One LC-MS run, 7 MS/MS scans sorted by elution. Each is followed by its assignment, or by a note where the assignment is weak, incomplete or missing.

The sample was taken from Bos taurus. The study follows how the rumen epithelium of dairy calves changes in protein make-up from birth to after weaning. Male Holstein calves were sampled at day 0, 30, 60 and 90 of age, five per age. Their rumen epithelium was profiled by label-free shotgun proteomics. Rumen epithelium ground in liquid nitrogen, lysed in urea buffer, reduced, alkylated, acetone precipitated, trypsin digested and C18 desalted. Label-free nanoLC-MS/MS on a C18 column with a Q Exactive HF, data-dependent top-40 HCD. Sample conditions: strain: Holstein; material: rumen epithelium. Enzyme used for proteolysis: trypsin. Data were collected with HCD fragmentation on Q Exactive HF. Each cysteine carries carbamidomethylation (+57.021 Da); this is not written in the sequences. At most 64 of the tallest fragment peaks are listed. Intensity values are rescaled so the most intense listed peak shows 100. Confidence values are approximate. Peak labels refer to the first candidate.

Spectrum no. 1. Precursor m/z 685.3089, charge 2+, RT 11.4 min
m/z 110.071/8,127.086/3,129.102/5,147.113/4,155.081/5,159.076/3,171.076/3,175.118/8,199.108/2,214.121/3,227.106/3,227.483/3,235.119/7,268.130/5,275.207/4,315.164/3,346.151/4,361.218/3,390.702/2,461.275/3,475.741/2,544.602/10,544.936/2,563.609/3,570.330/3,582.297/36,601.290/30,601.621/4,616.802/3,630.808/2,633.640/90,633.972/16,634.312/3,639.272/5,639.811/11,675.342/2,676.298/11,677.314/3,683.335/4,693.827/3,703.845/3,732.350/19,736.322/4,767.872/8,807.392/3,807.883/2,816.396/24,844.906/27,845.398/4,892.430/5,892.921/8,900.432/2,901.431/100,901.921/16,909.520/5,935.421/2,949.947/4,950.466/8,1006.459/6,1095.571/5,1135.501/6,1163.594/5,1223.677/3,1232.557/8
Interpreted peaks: 110.07 [immonium H] | 175.12 [y1] | 235.12 [b2] | 346.15 [b3-H2O] | 361.22 [y3] | 675.34 [y6] | 676.30 [p-H2O(2+)] | 935.42 [y8] | 1006.46 [y9] | 1135.50 [y10] | 1232.56 [y11]
Top hit: HPEAEMAQN[Deamidated]SVR [0.65]; HPEAEMAQ[Deamidated]NSVR [0.25]
Localization is not certain.

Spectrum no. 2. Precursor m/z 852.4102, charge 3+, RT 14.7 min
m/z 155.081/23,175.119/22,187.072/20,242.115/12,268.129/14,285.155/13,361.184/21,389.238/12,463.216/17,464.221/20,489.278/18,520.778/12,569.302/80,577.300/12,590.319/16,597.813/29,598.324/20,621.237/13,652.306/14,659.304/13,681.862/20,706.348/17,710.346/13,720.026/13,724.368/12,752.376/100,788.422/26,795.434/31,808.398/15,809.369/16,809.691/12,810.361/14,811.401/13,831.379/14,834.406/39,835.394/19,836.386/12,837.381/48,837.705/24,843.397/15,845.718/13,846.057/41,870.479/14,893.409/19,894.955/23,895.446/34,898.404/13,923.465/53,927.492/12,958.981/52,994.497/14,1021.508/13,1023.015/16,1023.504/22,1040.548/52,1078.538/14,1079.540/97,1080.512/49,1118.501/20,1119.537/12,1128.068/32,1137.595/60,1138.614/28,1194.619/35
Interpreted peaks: 155.08 [GP internal] | 175.12 [y1] | 187.07 [b2] | 242.12 [P[Oxidation]GA internal] | 268.13 [GPP[Oxidation] internal] | 285.16 [QGV internal] | 361.18 [y3] | 489.28 [y4] | 520.78 [y10(2+)] | 569.30 [y11(2+)] | 597.81 [y12(2+)] | 681.86 [y14(2+)] | 870.48 [y8] | 894.96 [y20(2+)] | 923.47 [y21(2+)] | 927.49 [y9] | 958.98 [y22(2+)] | 994.50 [y23(2+)] | 1023.02 [y24(2+)] | 1023.50 [y10-NH3] | 1040.55 [y10] | 1079.54 [y25(2+)] | 1118.50 [b15-H2O] | 1119.54 [y26-NH3(2+)] | 1128.07 [y26(2+)] | 1137.60 [y11] | 1194.62 [y12]
Top hit: GEGGPP[Oxidation]GAAGPAGGSGPAGPP[Oxidation]GPQGVKGER [0.90]
Modifications: oxidation on P6 and oxidation on P21
Theoretical neutral mass: 2554.2160 Da

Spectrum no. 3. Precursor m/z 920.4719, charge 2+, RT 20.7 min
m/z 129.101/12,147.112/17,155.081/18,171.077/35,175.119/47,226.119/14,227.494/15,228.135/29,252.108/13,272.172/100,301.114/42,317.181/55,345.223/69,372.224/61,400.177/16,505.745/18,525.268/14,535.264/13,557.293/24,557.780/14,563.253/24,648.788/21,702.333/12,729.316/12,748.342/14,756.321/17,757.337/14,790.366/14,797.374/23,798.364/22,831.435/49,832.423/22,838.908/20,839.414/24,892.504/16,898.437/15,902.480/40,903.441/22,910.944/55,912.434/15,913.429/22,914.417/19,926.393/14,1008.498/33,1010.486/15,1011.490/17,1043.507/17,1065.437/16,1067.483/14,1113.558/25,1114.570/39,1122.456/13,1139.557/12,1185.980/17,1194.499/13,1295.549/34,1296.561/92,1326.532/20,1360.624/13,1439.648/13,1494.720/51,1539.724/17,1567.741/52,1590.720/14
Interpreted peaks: 175.12 [y1] | 228.14 [b3] | 345.22 [y3] | 831.44 [y8] | 1008.50 [b10] | 1043.51 [y10] | 1494.72 [b15]
Top hit: AVGVPSREPDAAQTDGLR selected as M+1 [0.60]

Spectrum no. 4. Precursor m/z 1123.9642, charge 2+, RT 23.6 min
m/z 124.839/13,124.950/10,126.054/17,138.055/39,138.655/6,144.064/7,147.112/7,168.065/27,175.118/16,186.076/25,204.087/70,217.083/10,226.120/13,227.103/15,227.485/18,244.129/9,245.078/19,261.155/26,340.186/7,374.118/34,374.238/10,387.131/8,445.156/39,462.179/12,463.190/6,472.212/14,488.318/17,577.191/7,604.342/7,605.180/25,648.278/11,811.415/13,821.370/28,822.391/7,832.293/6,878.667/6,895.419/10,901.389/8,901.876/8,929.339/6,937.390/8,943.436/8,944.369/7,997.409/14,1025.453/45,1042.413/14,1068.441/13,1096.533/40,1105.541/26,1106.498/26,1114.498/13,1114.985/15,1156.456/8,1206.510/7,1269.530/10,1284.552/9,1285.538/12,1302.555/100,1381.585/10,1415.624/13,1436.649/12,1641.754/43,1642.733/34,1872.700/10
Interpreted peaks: 147.11 [y1] | 217.08 [a2] | 244.13 [y2-NH3] | 245.08 [b2] | 261.16 [y2] | 340.19 [PEL internal] | 374.12 [b3] | 374.24 [y3] | 387.13 [CPE internal] | 445.16 [b4] | 577.19 [a5] | 605.18 [b5] | 821.37 [y14(2+)] | 901.39 [y15(2+)] | 944.37 [b8] | 997.41 [y8] | 1068.44 [y9] | 1284.55 [y11-H2O] | 1285.54 [y11-NH3] | 1302.56 [y11] | 1415.62 [y12] | 1641.75 [y14] | 1872.70 [b16]
Top hit: DEEACPELPHACSCSEINK selected as M+1 [0.99]
Modifications: only the fixed ones
Theoretical neutral mass: 2244.9086 Da

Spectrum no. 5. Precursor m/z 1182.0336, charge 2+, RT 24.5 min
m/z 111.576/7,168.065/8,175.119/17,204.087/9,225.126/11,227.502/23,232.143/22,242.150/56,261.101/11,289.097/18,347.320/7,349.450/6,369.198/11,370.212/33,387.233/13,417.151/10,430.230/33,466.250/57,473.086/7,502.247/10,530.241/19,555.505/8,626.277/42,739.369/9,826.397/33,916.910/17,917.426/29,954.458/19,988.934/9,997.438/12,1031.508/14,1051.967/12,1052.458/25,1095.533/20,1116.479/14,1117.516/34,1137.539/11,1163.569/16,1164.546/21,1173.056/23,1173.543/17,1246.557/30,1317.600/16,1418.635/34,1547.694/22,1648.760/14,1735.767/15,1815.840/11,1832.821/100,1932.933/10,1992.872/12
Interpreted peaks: 175.12 [y1] | 225.13 [b2-NH3] | 232.14 [y2] | 242.15 [b2] | 261.10 [QC-CO internal] | 289.10 [QC internal] | 369.20 [y3] | 370.21 [b3] | 466.25 [y4] | 502.25 [a4] | 530.24 [b4] | 626.28 [y5] | 739.37 [y6] | 826.40 [y7] | 916.91 [y16(2+)] | 954.46 [y8] | 1051.97 [y18-H2O(2+)] | 1052.46 [y18-NH3(2+)] | 1116.48 [b10] | 1117.52 [y9] | 1246.56 [y10] | 1317.60 [y11] | 1418.64 [y12] | 1547.69 [y13] | 1648.76 [y14] | 1735.77 [y15] | 1832.82 [y16] | 1992.87 [y17]
Top hit: IQQCPSTETAEYQSLCPHGR selected as M+1 [0.99]
Modifications: only the fixed ones
Theoretical neutral mass: 2361.0478 Da

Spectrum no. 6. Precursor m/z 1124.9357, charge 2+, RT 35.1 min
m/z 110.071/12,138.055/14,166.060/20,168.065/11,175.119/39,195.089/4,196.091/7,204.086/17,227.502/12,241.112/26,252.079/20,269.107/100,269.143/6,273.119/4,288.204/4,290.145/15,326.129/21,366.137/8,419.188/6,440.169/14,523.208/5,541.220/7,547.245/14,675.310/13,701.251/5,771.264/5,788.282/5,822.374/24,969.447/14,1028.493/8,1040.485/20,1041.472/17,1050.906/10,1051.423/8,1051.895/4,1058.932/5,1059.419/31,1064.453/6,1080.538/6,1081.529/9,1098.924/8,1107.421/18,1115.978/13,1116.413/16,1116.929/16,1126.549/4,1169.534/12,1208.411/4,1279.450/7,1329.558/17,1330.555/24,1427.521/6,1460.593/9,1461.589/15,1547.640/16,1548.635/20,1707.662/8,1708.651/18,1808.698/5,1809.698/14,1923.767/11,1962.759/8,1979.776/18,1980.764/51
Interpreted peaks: 110.07 [immonium H] | 175.12 [y1] | 195.09 [HG internal] | 241.11 [a2] | 269.11 [b2] | 273.12 [y2-NH3] | 290.15 [y2] | 326.13 [b3] | 419.19 [y3] | 440.17 [b4] | 523.21 [b5-H2O] | 541.22 [b5] | 547.25 [y4] | 675.31 [y5] | 701.25 [b6] | 771.26 [b7-NH3] | 788.28 [b7] | 822.37 [y6] | 969.45 [y7] | 1040.49 [y8] | 1058.93 [y17(2+)] | 1169.53 [y9] | 1208.41 [b10] | 1279.45 [b11] | 1329.56 [y10] | 1330.56 [y10 isotope] | 1460.59 [y11] | 1461.59 [y11 isotope] | 1547.64 [y12] | 1548.64 [y12 isotope] | 1707.66 [y13] | 1808.70 [y14] | 1809.70 [y14 isotope] | 1962.76 [y16-NH3] | 1979.78 [y16] | 1980.76 [y16 isotope]
Top hit: MHGNTCSMCEAFFQQEDR selected as M+1 [0.99]
Modifications: only the fixed ones
Theoretical neutral mass: 2246.8602 Da

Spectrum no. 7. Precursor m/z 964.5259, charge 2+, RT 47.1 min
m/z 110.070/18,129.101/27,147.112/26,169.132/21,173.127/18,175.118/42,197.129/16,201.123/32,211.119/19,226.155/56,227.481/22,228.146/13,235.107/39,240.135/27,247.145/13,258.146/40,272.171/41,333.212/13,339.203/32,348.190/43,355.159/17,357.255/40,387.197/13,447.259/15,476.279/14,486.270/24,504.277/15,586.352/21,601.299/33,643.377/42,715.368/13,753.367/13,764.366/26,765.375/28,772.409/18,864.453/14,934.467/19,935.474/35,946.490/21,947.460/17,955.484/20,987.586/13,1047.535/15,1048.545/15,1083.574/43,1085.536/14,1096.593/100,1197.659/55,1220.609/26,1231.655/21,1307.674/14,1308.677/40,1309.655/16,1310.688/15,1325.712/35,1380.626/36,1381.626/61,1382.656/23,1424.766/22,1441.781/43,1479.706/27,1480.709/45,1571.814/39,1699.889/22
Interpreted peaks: 129.10 [a2] | 147.11 [y1] | 240.14 [b3-H2O] | 258.15 [b3] | 333.21 [y3] | 339.20 [b4-H2O] | 348.19 [TVF internal] | 447.26 [VTVF internal] | 486.27 [b5-H2O] | 504.28 [b5] | 586.35 [y6] | 643.38 [y7] | 772.41 [y8] | 1096.59 [y11] | 1197.66 [y12] | 1307.67 [y13-H2O] | 1308.68 [y13-NH3] | 1325.71 [y13] | 1424.77 [y14] | 1571.81 [y15]
Top hit: GVTVFVQTPNLEGPGVSVK [0.99]
Modifications: none
Theoretical neutral mass: 1927.0415 Da
Peptide ends: one end was not made by the enzyme